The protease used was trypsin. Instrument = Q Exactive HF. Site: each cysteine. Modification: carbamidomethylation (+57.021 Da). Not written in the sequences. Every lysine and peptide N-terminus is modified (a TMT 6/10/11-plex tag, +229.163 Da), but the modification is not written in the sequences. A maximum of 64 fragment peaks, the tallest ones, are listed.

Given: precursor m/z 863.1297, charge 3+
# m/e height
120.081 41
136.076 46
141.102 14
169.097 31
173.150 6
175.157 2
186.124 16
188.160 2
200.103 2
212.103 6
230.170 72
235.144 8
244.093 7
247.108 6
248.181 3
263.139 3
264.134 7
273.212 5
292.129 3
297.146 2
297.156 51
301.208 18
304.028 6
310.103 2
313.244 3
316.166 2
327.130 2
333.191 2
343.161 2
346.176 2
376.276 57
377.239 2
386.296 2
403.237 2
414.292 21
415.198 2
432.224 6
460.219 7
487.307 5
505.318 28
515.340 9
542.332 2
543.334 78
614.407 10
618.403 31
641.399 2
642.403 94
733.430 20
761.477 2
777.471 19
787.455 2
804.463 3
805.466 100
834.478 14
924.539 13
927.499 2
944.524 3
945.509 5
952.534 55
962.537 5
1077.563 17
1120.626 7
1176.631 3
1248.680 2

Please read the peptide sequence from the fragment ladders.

The uncharged mass of the precursor at m/z 863.1297 (3+) is 2586.367 Da.

From the C-terminus, the y series, with water plus one proton (19.018) as its origin:
y1 376.276: +357.258 = K(+229.16)
y2 505.318: +129.042 = E
y3 618.403: +113.085 = L/I
y4 733.430: +115.027 = D
y5 834.478: +101.048 = T
y6 962.537: +128.059 = Q
y7 1077.563: +115.026 = D
y8 1176.631: +99.068 = V
From the last y ion up to MH+: 1410.74 = an unassigned stretch

b ladder (N-terminus first), start = proton (1.007):
b1 301.208: +300.201 = A with the terminal +229.16
b2 414.292: +113.084 = L/I
b3 543.334: +129.042 = E
b4 642.403: +99.069 = V
b5 805.466: +163.063 = Y
b6 952.534: +147.068 = F
b8 1120.626: +168.092 = maybe A + P; order not shown
b9 1248.680: +128.054 = Q

The complement of y 1176.631 lies 163.07 from b 1248.680: Y

Sequence with mass gaps: ALEVYF(168.092 Da)QYVDQTDLEK. L = Leu or Ile.

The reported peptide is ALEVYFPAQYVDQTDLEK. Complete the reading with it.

PA weighs 168.090, for the gap of 168.092.
Total: 2586.362 Da calculated, 2586.367 Da from the precursor.

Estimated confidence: 99%
Peak labels: immonium F = 120.081 | immonium Y = 136.076 | internal PA-CO = 141.102 | internal PA = 169.097 | internal AQ = 200.103 | intact tag = 230.170 | internal VY-CO = 235.144 | internal DQ = 244.093 | internal VY = 263.139 | internal QY-CO = 264.134 | a1 = 273.212 | internal QY = 292.129 | internal PAQ = 297.156 | b1 = 301.208 | internal FPA = 316.166 | internal VDQ = 343.161 | y1 = 376.276 | a2 = 386.296 | b2 = 414.292 | internal PAQY = 460.219 | y2-H2O = 487.307 | y2 = 505.318 | a3 = 515.340 | b3 = 543.334 | a4 = 614.407 | y3 = 618.403 | b4 = 642.403 | y4 = 733.430 | a5 = 777.471 | b5-H2O = 787.455 | b5 = 805.466 | y5 = 834.478 | a6 = 924.539 | y6-H2O = 944.524 | y6-NH3 = 945.509 | b6 = 952.534 | y6 = 962.537 | y7 = 1077.563 | b8 = 1120.626 | y8 = 1176.631 | b9 = 1248.680